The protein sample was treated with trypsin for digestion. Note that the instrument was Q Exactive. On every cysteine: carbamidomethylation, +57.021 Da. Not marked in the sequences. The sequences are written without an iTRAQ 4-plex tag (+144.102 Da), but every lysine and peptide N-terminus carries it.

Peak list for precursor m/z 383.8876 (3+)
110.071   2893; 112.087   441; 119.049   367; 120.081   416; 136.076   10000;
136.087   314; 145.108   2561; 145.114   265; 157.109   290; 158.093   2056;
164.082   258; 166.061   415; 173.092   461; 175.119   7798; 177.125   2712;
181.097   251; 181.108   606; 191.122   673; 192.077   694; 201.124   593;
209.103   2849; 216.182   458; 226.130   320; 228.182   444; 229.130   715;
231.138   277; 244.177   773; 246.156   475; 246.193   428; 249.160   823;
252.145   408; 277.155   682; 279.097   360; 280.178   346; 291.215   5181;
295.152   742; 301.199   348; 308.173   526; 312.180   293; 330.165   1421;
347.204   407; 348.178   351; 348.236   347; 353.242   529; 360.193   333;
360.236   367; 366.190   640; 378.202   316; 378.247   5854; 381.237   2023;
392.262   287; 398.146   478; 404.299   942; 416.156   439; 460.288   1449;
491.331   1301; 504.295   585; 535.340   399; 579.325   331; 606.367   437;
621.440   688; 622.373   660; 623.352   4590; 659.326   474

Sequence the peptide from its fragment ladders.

Precursor: m/z 383.8876; charge: 3+; neutral mass: 1148.641 Da.

y series from the C-terminal end, starting value H2O + H+ (19.018):
y1 291.215: +272.197 = K(+144.10)
y2 378.247: +87.032 = S
y3 491.331: +113.084 = L/I
Remaining mass between the last y ion and MH+: 658.32 = an open gap

In the b series, reading runs from the N-terminus and begins at a proton (1.007):
b1 244.177: +243.170 = V with the terminal +144.10
b2 381.237: +137.060 = H
b4 659.326: +278.089 = possibly D + Y, or F + M, or M + M(+15.99)
The gap from the last b ion to the whole peptide (MH+, less water) is 472.31, which corresponds to an open gap

From these steps alone: VH<gap 278.089>LSK. Each L may be isoleucine.

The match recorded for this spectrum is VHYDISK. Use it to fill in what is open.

The gap of 278.089 is YD, calculated 278.090.
Peptide mass: 1148.643 Da (calculated).

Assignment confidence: 0.99
Peak labels: imm H at 110.071, imm Y at 136.076, cleaved tag at 145.108, b2++ at 191.122, int IS at 201.124, a1 at 216.182, b1 at 244.177, int YD at 279.097, y1 at 291.215, b4++ at 330.165, a2 at 353.242, y2-H2O at 360.236, y2 at 378.247, b2 at 381.237, int HYD at 416.156, y3 at 491.331, b4 at 659.326